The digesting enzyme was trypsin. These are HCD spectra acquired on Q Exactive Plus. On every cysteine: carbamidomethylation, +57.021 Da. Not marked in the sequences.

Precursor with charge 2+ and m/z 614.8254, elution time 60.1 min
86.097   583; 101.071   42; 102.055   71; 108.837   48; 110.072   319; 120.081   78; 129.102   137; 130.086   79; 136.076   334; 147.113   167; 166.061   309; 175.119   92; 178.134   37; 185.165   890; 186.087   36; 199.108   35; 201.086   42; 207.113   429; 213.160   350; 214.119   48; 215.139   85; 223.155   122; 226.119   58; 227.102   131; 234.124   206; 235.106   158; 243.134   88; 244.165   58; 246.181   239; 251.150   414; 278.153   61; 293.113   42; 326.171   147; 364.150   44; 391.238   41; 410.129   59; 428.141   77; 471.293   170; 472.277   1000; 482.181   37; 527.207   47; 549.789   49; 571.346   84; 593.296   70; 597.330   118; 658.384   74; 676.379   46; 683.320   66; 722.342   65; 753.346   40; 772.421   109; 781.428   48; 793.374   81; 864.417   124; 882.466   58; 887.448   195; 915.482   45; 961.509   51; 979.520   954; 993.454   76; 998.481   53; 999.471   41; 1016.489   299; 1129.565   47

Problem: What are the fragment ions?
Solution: 147.113: y1 +K, 246.181: y2 +V, 472.277: y4 +PQ[Deamidated], 571.346: y5 +V, 772.421: y7 +NS, 887.448: y8 +D, 1016.489: y9 +E, 1129.565: y10 +L, 213.160: b2 +VL, 129.102: y1-18, 130.086: y1-17, 998.481: y9-18, 999.471: y9-17, 185.165: a2, 199.108: internal PQ[Deamidated]-28, 215.139: internal LE-28, 227.102: internal PQ[Deamidated], 243.134: internal LE, 326.171: internal VPQ[Deamidated], 86.097: immonium L/I, 102.055: immonium E

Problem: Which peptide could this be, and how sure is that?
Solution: VLEDNSVPQ[Deamidated]VK, 0.98

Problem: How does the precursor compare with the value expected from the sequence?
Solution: Theory gives m/z 614.8246; the error is then +1.3 ppm.

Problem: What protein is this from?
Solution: Pyruvate dehydrogenase E1 component subunit beta, mitochondrial (Pdhb, Q9D051), residues 337 to 347.